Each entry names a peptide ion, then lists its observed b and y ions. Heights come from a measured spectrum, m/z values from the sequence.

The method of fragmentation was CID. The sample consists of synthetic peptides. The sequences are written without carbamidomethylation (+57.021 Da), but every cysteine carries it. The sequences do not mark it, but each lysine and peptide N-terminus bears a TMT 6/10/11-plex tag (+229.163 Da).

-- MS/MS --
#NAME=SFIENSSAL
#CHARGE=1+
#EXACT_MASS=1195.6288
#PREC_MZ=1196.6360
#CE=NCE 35
m/z	norm. int.	ion
464.27	210	b2
577.35	320	b3
706.40	579	b4
820.44	480	b5
880.44	20	y8
907.47	509	b6
994.50	659	b7
1065.54	999	b8

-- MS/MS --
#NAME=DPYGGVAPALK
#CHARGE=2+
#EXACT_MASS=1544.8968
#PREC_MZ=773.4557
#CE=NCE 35
m/z	norm. int.	ion
345.20	699	b1
376.28	240	y1
442.25	20	b2
489.36	150	y2
560.40	40	y3
601.36	90	y10^2
605.31	110	b3
657.45	999	y4
662.33	110	b4
719.36	170	b5
728.49	519	y5
818.42	380	b6
827.56	90	y6
884.58	140	y7
889.46	549	b7
941.60	200	y8
986.51	10	b8
1057.55	110	b9
1104.66	40	y9
1170.64	160	b10
1201.71	999	y10

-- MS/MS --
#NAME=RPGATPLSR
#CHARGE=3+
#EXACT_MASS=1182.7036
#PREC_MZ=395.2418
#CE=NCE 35
m/z	norm. int.	ion
131.58	20	y2^2
175.12	330	y1
193.64	110	b1^2
236.65	340	y4^2
242.17	20	b2^2
262.15	150	y2
270.68	60	b3^2
287.17	80	y5^2
306.19	70	b4^2
322.69	20	y6^2
351.20	30	y7^2
356.72	380	b5^2
375.24	400	y3
386.27	370	b1
399.73	10	y8^2
405.25	80	b6^2
461.79	889	b7^2
472.29	949	y4
483.32	130	b2
505.30	999	b8^2
540.35	30	b3
573.34	130	y5
644.37	30	y6
701.39	20	y7
712.43	20	b5
798.45	80	y8

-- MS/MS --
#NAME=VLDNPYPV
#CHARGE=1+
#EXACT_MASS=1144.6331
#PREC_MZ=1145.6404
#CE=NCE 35
m/z	norm. int.	ion
329.24	20	b1
442.32	60	b2
557.35	619	b3
589.30	10	y5
671.39	430	b4
768.45	150	b5
817.41	20	y7
931.51	999	b6
1028.56	190	b7